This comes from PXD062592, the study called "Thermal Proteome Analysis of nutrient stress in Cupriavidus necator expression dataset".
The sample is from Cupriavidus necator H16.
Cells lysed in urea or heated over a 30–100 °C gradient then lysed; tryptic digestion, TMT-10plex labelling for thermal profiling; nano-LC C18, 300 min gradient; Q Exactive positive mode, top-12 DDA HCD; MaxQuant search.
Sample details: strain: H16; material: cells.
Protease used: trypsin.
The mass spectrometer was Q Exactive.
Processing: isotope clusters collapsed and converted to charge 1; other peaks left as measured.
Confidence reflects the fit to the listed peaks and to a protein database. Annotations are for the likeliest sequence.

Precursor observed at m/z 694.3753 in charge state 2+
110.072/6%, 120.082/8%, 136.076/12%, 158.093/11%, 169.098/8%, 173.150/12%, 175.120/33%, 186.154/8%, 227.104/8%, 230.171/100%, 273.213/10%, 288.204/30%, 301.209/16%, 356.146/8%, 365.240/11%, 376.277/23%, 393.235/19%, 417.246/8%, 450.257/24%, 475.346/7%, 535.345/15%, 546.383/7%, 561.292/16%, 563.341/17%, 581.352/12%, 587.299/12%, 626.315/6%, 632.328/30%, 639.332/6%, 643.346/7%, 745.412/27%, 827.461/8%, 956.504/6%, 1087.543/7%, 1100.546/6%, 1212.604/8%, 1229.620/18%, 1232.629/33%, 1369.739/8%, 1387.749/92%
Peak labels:
y1+ 175.12
y2+ 288.20
y3+ 417.25
y5+ 643.35
y7+ 827.46
y8+ 956.50
y9+ 1087.54
b1+ 301.21
b3+ 561.29
b4+ 632.33
b5+ 745.41
b8+ 1100.55
y1-NH3+ 158.09
y5-NH3+ 626.32
a1+ 273.21
p+ 1387.75
int(PEE) 356.15
cleaved tag 230.17
Match: (tmt)-AMEALPEELR (confidence 99%)
Elemental formula: C57[13C]4H103N14[15N]O19S
Calculated mass: 1386.7380 Da
Precursor error: -1.4 ppm
Species: Cupriavidus necator
Precursor neutral mass: 1386.736 Da